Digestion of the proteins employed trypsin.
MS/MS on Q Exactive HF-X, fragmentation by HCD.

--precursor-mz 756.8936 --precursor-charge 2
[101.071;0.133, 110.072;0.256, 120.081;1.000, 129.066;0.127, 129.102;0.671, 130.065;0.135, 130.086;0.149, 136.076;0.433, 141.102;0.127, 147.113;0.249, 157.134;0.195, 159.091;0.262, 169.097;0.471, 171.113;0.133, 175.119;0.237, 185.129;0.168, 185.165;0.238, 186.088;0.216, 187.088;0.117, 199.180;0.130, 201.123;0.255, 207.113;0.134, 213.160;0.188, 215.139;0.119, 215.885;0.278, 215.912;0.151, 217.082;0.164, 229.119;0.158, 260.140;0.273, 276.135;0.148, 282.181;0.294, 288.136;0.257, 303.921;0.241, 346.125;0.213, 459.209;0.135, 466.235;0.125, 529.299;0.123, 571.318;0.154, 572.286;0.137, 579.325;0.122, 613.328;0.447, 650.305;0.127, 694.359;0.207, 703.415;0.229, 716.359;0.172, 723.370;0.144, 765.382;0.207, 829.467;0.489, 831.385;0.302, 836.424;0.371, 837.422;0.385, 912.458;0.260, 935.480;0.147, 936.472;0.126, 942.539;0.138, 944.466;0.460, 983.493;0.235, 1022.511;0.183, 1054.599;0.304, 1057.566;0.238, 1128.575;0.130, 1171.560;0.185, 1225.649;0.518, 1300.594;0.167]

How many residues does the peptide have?
13 residues in total.

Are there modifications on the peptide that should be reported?
No modification to report.

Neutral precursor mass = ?
With 1.00728 as the proton mass, (m/z − 1.00728) × 2 = 1511.773 Da.

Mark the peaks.
y_1 +R: 175.119
y_6: 716.359
y_7 +D: 831.385
y_8 +I: 944.466
y_9 +I: 1057.566
y_10 +A: 1128.575
y_11 +P: 1225.649
y_11 2+: 613.328
b_2 +TW: 288.136
a_2: 260.140
internal PAI: 282.181
Imm-W: 159.091

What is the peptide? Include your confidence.
TWPAIIDTDDLPR
Estimated confidence: 90%

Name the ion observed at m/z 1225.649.
m/z 1225.649 is labelled y_11, which refers to the last 11 residues (PAIIDTDDLPR), charge 1+.

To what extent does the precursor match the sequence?
The calculated value is m/z 756.8883, and the resulting error is +7.0 ppm.

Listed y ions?
y1, y6, y7, y8, y9, y10 and y11.

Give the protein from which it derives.
Disco-interacting protein 2 homolog B (Dip2b, Q3UH60), residues 1124 to 1136.